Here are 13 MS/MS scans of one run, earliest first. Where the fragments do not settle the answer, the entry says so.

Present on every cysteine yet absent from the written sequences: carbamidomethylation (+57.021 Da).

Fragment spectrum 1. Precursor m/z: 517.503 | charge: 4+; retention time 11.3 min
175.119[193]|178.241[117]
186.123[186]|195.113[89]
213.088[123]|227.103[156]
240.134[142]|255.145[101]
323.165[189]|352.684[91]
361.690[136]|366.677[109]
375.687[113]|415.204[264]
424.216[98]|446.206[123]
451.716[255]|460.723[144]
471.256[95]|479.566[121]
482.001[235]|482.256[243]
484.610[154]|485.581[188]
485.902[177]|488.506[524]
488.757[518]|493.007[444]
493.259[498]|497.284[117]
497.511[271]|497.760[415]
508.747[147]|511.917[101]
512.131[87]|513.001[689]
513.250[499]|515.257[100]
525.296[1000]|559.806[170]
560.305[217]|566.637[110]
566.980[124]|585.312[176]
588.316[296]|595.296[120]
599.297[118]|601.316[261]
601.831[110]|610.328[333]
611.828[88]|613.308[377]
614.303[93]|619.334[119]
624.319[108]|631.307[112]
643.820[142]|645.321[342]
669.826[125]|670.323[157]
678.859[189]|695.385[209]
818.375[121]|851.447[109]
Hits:
1. RSNGPTHTS(ph)PTRPTPQPR | 85%
2. something else | 15%
Intensity explained: 44%
Organism: Mus musculus
Order taken from the database: R1-G4, P5-T6, T8-S9, P10-R12, P13-T14, P15-P17
Peaks accounted for:
525.30 → y9^2+
513.00 → precursor-18^4+
513.25 → precursor-17^4+
493.26 → precursor-98^4+ 13C
493.01 → precursor-98^4+
613.31 → b6
610.33 → y11-98^2+
415.20 → b4
560.31 → y10-98^2+ 13C
695.39 → y6
175.12 → y1
678.86 → y12-98^2+
585.31 → a6
559.81 → y10-98^2+
460.72 → b9-98^2+
595.30 → b6-18
497.28 → y4
375.69 → b7^2+
366.68 → b7-18^2+
255.15 → y2-17

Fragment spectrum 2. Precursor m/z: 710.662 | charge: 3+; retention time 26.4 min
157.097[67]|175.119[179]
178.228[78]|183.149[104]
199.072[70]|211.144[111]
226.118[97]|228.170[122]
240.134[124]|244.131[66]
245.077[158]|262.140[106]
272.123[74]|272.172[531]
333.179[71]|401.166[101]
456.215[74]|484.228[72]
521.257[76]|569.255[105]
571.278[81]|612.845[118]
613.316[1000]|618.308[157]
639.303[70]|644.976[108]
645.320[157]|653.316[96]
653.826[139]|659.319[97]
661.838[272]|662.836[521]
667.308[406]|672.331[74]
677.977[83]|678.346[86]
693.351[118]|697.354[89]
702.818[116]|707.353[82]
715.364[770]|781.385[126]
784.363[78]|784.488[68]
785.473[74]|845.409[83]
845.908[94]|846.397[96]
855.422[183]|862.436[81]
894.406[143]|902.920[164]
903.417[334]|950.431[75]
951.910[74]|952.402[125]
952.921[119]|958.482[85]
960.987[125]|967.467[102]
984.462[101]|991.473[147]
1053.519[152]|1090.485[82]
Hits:
1. VKDEFTAEKEAS(ph)PPTSADK | 99%
Intensity explained: 31%
Organism: Mus musculus
Order taken from the database: V1-K2, E4-S12, T15-S16, D18-K19
Peaks accounted for:
715.36 → y7
903.42 → b8-17
855.42 → y9-98
902.92 → y17-98^2+
618.31 → y6
894.41 → y16^2+
228.17 → b2
211.14 → b2-17
262.14 → y2
569.26 → int PPTSAD
984.46 → y10-98
659.32 → b12-98^2+
845.91 → y16-98^2+ 13C
697.35 → y7-18
845.41 → y16-98^2+
707.35 → y14-98^2+
521.26 → y5
951.91 → y17^2+
333.18 → y3
244.13 → y2-18

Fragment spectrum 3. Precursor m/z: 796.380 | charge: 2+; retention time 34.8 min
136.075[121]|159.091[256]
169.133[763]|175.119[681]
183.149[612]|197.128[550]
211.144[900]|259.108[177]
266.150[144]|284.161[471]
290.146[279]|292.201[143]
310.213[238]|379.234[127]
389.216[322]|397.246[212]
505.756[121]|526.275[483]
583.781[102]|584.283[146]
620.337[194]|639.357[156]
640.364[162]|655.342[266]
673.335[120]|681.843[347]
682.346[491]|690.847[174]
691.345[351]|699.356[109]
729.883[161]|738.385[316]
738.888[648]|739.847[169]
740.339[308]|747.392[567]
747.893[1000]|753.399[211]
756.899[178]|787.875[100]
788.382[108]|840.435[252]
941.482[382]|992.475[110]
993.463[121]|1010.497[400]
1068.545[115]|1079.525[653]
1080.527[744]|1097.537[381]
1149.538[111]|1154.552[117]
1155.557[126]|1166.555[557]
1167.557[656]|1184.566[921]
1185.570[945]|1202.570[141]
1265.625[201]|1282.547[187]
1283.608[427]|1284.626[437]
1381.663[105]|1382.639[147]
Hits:
1. LPVSSS(ph)TSNLHVDR | 98%
Intensity explained: 50%
Organism: Mus musculus
Order taken from the database: S5-S6
Peaks accounted for:
747.89 → precursor-98^2+ 13C
1185.57 → y11-98 13C
1184.57 → y11-98
211.14 → b2
175.12 → y1
183.15 → a2
747.39 → precursor-98^2+
526.28 → y4
284.16 → int PVS
1010.50 → y9-98
941.48 → y8
1097.54 → y10-98
389.22 → y3
290.15 → y2
840.44 → y7
310.21 → b3
397.25 → b4
753.40 → y6
1282.55 → y11
690.85 → y13-98^2+
739.85 → y13^2+
639.36 → y5
266.15 → int PVS-18
292.20 → b3-18
379.23 → b4-18
505.76 → y9-98^2+
788.38 → precursor-17^2+ 13C
787.88 → precursor-17^2+

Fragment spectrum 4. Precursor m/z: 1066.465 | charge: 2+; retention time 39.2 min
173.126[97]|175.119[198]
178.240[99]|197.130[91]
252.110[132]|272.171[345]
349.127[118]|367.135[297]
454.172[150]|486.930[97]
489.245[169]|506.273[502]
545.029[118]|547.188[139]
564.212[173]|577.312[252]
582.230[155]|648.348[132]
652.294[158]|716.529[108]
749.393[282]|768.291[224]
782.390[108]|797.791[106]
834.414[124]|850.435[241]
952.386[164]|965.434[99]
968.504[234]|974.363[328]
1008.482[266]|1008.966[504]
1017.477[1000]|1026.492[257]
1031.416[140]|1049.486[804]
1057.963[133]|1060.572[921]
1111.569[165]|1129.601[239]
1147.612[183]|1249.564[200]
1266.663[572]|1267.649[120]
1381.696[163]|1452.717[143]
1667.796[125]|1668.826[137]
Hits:
1. DNHSQADHS(ph)PLTTAAPFSR | 99%
Intensity explained: 63%
Order taken from the database: N2-H3, A6-D7, H8-S9, P10-L11, P16-S18
Peaks accounted for:
1017.48 → precursor-98^2+
1060.57 → y10
1266.66 → y12-98
1008.97 → y18^2+
506.27 → y4
974.36 → b9-98
367.14 → b3
749.39 → y7
577.31 → y5
850.44 → y8
1129.60 → y11-98
768.29 → b7
175.12 → y1
564.21 → b5-18
489.25 → y4-17
1381.70 → y13-98
582.23 → b5
454.17 → b4
1452.72 → y14-98
1057.96 → precursor-17^2+
252.11 → int NH
648.35 → y6
1667.80 → y16-98
834.41 → y16-98^2+
349.13 → b3-18

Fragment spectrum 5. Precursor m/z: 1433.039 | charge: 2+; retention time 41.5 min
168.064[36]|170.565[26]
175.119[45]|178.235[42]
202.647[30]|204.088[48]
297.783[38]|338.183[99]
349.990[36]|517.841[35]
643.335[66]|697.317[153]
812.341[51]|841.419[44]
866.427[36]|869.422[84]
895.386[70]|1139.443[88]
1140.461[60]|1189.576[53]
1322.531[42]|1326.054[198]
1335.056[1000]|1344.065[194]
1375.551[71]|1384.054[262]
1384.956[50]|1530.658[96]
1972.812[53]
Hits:
1. GLMAGGRPEGQYS(ph)EDEDT(ph)DTEEYR | 80%
2. GLMAGGRPEGQY(ph)SEDEDT(ph)DTEEYR | 5%
Organism: Mus musculus
Peaks accounted for under the best match:
1384.05 → precursor-98^2+
697.32 → y5
338.18 → y2
1530.66 → b15-98
1139.44 → y9-98
895.39 → y7-98
643.34 → b7
812.34 → y6
175.12 → y1

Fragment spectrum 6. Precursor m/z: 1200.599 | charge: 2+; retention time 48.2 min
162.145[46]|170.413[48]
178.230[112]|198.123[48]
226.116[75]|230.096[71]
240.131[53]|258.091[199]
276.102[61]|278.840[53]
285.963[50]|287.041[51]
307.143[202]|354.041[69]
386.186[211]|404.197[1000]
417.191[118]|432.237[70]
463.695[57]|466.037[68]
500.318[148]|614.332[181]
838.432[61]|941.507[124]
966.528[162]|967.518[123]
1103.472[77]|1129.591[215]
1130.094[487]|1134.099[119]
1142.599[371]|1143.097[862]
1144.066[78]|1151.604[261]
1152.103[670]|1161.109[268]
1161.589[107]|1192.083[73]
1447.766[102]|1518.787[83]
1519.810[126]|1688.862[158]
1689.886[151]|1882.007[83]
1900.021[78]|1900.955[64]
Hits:
1. MERPGPGIKPGEVVATS(ph)PLPCK | 80%
2. MERPGPGIKPGEVVAT(ph)SPLPCK | 5%
Organism: Mus musculus
Peaks accounted for under the best match:
404.20 → y3
1152.10 → precursor-98^2+ 13C
1151.60 → precursor-98^2+
386.19 → y3-18
307.14 → y2
614.33 → y5
966.53 → b9
1688.86 → b17-98
417.19 → b3
1447.77 → b14
1518.79 → b15
1192.08 → precursor-17^2+
838.43 → b8

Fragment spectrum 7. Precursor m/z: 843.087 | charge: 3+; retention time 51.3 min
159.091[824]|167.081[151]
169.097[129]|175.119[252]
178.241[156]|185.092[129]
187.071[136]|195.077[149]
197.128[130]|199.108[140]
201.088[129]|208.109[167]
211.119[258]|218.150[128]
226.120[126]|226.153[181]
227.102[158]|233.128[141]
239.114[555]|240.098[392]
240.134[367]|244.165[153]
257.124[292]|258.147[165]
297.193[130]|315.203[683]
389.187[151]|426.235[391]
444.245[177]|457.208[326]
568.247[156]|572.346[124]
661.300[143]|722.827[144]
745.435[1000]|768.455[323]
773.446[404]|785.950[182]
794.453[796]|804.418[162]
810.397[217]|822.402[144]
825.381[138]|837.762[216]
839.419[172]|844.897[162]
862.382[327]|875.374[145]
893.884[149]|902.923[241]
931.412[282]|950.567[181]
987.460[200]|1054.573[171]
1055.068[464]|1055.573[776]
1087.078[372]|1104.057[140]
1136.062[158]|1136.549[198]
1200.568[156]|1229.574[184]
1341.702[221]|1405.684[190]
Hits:
1. QQPYQM(ox)RPSLYALS(ph)PVKEPAK | 90%
Intensity explained: 26%
Organism: Mus musculus
Order taken from the database: P3-S14, P15-V16, A20-K21
Peaks accounted for:
315.20 → y3
239.11 → b2-18
240.10 → b2-17
426.24 → y4-18
1087.08 → y19-98^2+
768.46 → y7
257.12 → b2
931.41 → b7-17
950.57 → y9-98
444.25 → y4
1136.06 → y19^2+
297.19 → y3-18
218.15 → y2
572.35 → y5

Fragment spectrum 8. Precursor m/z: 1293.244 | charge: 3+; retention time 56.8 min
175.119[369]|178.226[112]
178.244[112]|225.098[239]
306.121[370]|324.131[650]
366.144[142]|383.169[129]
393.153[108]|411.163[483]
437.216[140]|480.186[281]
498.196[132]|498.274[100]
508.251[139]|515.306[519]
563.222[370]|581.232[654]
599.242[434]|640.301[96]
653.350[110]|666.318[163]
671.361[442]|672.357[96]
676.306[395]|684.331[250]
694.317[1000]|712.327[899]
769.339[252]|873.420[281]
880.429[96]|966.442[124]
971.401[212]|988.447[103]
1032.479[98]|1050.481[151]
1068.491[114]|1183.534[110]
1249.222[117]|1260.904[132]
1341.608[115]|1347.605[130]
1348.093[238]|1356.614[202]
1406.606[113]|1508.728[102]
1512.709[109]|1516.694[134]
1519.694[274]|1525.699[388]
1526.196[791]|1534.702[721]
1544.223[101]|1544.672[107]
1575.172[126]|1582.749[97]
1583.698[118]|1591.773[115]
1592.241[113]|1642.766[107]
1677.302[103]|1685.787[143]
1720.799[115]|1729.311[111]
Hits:
1. GEHSSTLPASTPSYTSGTSPTSLSSLEEDSDSS(ph)PSRR | 85%
2. GEHSSTLPASTPSYTSGTSPTSLSSLEEDSDS(ph)SPSRR | 5%
Intensity explained: 64%
Organism: Mus musculus
Order taken from the database: G1-H3, P8-A9, S10-T11, P12-T15, S16-D29, S30-D31, S32-S33, P34-R36
Peaks accounted for under the best match:
694.32 → b7-18
712.33 → b7
1534.70 → y30-98^2+
581.23 → b6-18
324.13 → b3
515.31 → y4
411.16 → b4
671.36 → y6-98
599.24 → b6
306.12 → b3-18
175.12 → y1
480.19 → b5-18
873.42 → y8-98
769.34 → y6
684.33 → a7
225.10 → int HS
971.40 → y8
1356.61 → y26-98^2+
1050.48 → b11-18
437.22 → y8-98^2+
1516.69 → b15
498.20 → b5
383.17 → a4
1575.17 → y30-17^2+
966.44 → y18-98^2+
1583.70 → y30^2+
1068.49 → b11
393.15 → b4-18
988.45 → y9-98
498.27 → y4-17
880.43 → b9

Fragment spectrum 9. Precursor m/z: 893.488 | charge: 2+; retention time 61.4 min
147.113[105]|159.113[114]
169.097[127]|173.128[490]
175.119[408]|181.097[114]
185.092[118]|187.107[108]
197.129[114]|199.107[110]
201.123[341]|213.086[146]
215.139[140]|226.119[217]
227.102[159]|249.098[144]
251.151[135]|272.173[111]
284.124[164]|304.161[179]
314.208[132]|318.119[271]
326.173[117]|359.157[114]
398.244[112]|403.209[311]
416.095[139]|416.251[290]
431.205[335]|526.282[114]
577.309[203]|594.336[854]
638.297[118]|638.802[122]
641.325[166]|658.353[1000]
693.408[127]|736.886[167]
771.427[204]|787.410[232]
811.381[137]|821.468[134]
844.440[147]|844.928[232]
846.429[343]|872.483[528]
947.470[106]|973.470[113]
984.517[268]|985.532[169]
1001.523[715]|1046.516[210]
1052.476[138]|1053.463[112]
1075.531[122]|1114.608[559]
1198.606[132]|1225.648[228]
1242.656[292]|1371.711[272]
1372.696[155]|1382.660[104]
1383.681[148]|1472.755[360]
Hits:
1. SILTEQLETIPKEER | 99%
Intensity explained: 44%
Organism: Mus musculus
Order taken from the database: S1-I2, P11-E13
Peaks accounted for:
658.35 → y5
1001.52 → y8
1114.61 → y9
872.48 → y7
173.13 → a2
175.12 → y1
1472.76 → y12
201.12 → b2
1242.66 → y10
1371.71 → y11
771.43 → y6
304.16 → y2
736.89 → y12^2+
641.33 → y5-17
215.14 → int LT
314.21 → b3
526.28 → b5-18
197.13 → int LT-18
359.16 → int TEQ

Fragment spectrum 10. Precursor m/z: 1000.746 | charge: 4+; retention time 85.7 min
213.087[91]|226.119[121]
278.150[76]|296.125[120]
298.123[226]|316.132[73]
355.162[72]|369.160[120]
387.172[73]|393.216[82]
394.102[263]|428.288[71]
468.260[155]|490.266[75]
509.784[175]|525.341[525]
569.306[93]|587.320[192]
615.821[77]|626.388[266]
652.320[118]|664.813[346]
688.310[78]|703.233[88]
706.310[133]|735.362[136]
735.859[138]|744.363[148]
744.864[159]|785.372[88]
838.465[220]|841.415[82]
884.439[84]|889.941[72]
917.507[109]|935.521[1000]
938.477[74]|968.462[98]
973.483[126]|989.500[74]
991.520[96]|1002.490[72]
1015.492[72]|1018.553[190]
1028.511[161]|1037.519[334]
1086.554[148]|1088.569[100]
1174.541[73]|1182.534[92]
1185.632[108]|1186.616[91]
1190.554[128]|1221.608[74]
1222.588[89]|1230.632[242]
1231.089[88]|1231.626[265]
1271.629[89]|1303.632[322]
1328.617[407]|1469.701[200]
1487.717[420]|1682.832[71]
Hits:
1. IPQEPRPSPEGDPSPPPPPTPMSALVPDT(ph)PPDTPPALK | 90%
Intensity explained: 76%
Organism: Mus musculus
Order taken from the database: I1-D12, P13-S14, P19-T20, P21-V26, P27-T29, P31-D32, P35-K38
Peaks accounted for:
935.52 → y9
525.34 → y5
1487.72 → b14
1328.62 → y12
664.81 → y12^2+
1037.52 → b20^2+
1303.63 → b12
626.39 → y6
1231.63 → y12-98 13C
394.10 → int PDT(ph)
1230.63 → y12-98
298.12 → int PMS-18
838.47 → y8
1469.70 → b14-18
587.32 → int PPPPPT
1018.55 → y10-98
509.78 → y10-98^2+
1028.51 → b20-18^2+
744.86 → b14^2+ 13C
468.26 → y9^2+
744.36 → b14^2+
735.86 → b14-18^2+ 13C
735.36 → b14-18^2+
226.12 → int PQ
652.32 → b12^2+
917.51 → y9-18
213.09 → int DP
703.23 → int PDT(ph)PPD
393.22 → int PPPT
841.42 → b16^2+
615.82 → y12-98^2+
490.27 → int PPPPT
938.48 → b18^2+
387.17 → int PMSA
316.13 → int PMS
889.94 → b17^2+
355.16 → int PQE
428.29 → y4

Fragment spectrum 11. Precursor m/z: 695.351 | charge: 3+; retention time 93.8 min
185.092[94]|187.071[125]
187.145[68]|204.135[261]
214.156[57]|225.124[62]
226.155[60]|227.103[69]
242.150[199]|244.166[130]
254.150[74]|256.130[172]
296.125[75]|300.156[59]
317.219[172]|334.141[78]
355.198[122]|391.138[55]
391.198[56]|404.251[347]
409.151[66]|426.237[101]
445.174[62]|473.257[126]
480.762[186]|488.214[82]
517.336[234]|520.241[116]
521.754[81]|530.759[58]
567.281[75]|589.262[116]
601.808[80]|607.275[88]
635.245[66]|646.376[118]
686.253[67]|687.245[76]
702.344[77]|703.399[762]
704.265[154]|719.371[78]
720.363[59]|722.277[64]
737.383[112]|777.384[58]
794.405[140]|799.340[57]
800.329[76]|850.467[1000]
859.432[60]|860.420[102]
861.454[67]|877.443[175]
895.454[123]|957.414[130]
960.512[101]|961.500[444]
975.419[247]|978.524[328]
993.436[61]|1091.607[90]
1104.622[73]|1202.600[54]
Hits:
1. QLS(ph)PESLGTLQFGELSLGK | 98%
Intensity explained: 65%
Organism: Mus musculus
Order taken from the database: Q1-L2, P4-E5, L7-T9, G18-K19
Peaks accounted for:
850.47 → y8
703.40 → y7
961.50 → y9-17
404.25 → y4
978.52 → y9
204.14 → y2
975.42 → b9-18
517.34 → y5
242.15 → b2
480.76 → y9-18^2+
317.22 → y3
704.27 → b6-18
794.41 → b8-98
187.07 → int GE
895.45 → b9-98
646.38 → y6
737.38 → b7-98
960.51 → y9-18
1091.61 → y10
334.14 → int FGE
227.10 → int PE
635.25 → b5
409.15 → b3
722.28 → b6
225.12 → b2-17
993.44 → b9
300.16 → int GEL
214.16 → a2
391.14 → b3-18

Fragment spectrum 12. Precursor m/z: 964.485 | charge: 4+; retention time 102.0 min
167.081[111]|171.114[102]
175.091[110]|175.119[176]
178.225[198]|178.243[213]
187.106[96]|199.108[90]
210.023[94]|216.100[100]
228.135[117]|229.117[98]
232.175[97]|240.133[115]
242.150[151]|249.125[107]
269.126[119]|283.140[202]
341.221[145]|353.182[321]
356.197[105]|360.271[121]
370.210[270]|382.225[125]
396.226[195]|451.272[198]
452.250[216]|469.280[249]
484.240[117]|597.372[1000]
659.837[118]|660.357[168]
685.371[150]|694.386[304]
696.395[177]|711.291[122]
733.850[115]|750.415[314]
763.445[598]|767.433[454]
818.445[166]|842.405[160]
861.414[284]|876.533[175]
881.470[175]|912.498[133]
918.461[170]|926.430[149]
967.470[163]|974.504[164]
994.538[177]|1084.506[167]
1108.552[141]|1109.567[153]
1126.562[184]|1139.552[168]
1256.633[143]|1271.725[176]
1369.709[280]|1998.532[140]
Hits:
1. QLQVINAMIDPDGTLEALNNMGFPNAILPS(ph)PPKQK | 90%
Intensity explained: 58%
Organism: Mus musculus
Order taken from the database: Q1-L2, I5-N6, M8-F23, P24-I27, P29-S30, P31-K35
Peaks accounted for:
597.37 → y5
763.45 → y7-98
767.43 → b7
353.18 → b3-17
750.42 → b7-17
861.41 → y7
1369.71 → y12
370.21 → b3
469.28 → b4
452.25 → b4-17
283.14 → int PNA
451.27 → b4-18
396.23 → int PNAI
696.40 → b6
994.54 → b9-17
1271.73 → y12-98
876.53 → y8-98
881.47 → b8-17
974.50 → y8
1109.57 → b10-17
242.15 → b2
685.37 → y12^2+
382.23 → y7-98^2+
228.14 → int QV
484.24 → int PDGTL
229.12 → int ID

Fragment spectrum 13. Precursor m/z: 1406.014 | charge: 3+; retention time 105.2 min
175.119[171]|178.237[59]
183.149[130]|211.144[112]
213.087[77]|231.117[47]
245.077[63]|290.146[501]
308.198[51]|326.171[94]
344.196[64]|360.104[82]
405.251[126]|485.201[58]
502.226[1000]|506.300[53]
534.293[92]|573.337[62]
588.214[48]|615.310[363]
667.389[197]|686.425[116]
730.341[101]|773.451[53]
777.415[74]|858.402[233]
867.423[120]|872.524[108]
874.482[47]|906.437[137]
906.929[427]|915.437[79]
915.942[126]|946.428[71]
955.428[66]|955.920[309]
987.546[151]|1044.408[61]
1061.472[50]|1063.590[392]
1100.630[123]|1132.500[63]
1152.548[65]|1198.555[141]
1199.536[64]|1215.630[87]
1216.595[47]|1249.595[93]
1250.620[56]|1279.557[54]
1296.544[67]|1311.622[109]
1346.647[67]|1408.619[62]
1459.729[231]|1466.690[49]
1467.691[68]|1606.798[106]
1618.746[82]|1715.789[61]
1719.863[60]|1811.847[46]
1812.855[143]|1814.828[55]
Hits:
1. IPPPPLASVDLDEDFLFTEPLPPPLEFANS(ph)FDIPDDR | 99%
Intensity explained: 54%
Organism: Mus musculus
Order taken from the database: I1-P2, P5-A7, D12-D14, F17-L21, P22-N29, S30-F31, P34-D35
Peaks accounted for:
502.23 → y4
290.15 → y2
615.31 → y5
1459.73 → b14
175.12 → y1
987.55 → b10
906.44 → y16-98^2+
183.15 → a2
405.25 → b4
1100.63 → b11
686.43 → b7
211.14 → b2
872.52 → b9
1606.80 → b15
730.34 → y6
326.17 → int DIP
534.29 → int PPPLE
360.10 → int DED
213.09 → int PD
946.43 → y8-98
955.43 → y16^2+
245.08 → int DE
573.34 → int PPPPLA
1044.41 → y8
1719.86 → b16
485.20 → y4-17
773.45 → b8
308.20 → b3
1811.85 → y16-98

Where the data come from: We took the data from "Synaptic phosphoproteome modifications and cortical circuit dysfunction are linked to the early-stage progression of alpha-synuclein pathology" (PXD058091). The sample was prepared from Mus musculus. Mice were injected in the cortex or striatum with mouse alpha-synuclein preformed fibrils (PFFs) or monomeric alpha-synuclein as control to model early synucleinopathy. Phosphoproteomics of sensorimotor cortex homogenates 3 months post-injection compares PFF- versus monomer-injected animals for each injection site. Conditions of this sample: strain: C57; material: sensorimotor cortex homogenate; treatment: monomeric alpha-synuclein (control); time: 3 months post-injection; extract: phosphopeptide enrichment (PolyMAC). The protease used was trypsin. Fragment spectra were generated by HCD and measured on Orbitrap Fusion Lumos.